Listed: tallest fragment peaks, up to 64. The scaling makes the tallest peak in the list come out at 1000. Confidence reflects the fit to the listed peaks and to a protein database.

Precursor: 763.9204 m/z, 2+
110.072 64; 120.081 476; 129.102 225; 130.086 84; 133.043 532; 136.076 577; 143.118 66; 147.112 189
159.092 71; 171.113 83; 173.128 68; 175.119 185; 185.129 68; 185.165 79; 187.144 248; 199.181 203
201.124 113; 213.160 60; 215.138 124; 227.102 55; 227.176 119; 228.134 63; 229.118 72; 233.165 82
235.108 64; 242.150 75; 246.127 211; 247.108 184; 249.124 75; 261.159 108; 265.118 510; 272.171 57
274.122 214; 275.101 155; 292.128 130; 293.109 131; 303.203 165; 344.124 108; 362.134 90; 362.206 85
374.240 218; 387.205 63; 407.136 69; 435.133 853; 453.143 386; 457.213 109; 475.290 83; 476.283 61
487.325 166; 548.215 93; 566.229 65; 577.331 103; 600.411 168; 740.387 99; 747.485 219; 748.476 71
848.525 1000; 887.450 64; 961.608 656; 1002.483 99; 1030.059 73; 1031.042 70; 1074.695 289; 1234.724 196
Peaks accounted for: 147.112 [y1+ +K], 303.203 [y3+ +GV], 374.240 [y4+ +A], 487.325 [y5+ +L], 600.411 [y6+ +L], 747.485 [y7+ +F], 848.525 [y8+ +T], 961.608 [y9+ +I], 1074.695 [y10+ +L], 1234.724 [y11+ +C[Carbamidomethyl]], 293.109 [b2+ +EY], 453.143 [b3+ +C[Carbamidomethyl]], 566.229 [b4+ +L], 129.102 [y1-H2O+], 130.086 [y1-NH3+], 275.101 [b2-H2O+], 435.133 [b3-H2O+], 548.215 [b4-H2O+], 265.118 [a2+], 185.129 [int. LA], 187.144 [int. IT-CO], 199.181 [int. LI-CO], 215.138 [int. IT], 227.176 [int. LI], 228.134 [int. AGV], 233.165 [int. FL-CO], 242.150 [int. LAG], 246.127 [int. C[Carbamidomethyl]L-CO], 249.124 [int. TF], 261.159 [int. FL], 274.122 [int. C[Carbamidomethyl]L], 362.206 [int. ITF], 387.205 [int. C[Carbamidomethyl]LI], 475.290 [int. LITF], 120.081 [immonium F], 133.043 [immonium C(cam)], 136.076 [immonium Y]
Likeliest peptide: EYC[Carbamidomethyl]LITFLLAGVK (confident)
Chemical formula: C72H115N15O19S | Calculated mass: 1525.8214 Da | Precursor error: +3.1 ppm | Explained intensity: 79%

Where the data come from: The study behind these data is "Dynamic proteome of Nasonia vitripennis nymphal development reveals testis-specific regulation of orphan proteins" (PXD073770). Material from Nasonia vitripennis was analysed. Digest: trypsin. Spectra from Q Exactive HF.